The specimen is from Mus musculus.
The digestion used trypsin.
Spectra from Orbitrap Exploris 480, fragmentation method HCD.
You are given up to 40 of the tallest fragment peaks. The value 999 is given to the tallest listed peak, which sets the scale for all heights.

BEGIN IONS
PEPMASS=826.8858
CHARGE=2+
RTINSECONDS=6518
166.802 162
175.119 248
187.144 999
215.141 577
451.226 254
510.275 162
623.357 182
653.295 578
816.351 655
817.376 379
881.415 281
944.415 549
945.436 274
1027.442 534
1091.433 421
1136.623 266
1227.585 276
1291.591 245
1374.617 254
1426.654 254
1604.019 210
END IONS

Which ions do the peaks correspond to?
ion	m/z
y1 +R	175.119
y3 +EF	451.226
y5 +SD	653.295
y6 +Y	816.351
y7 +Q	944.415
y8 +M[Oxidation]	1091.433
b2 +TL	215.141
y8-CH4SO	1027.442
a2	187.144

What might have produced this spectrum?
#1 TLFSLM[Oxidation]QYSDEFR - 99%

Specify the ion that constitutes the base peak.
Peak at m/z 187.144, assigned a2: the first 2 residues (TL), charge 1+, minus CO.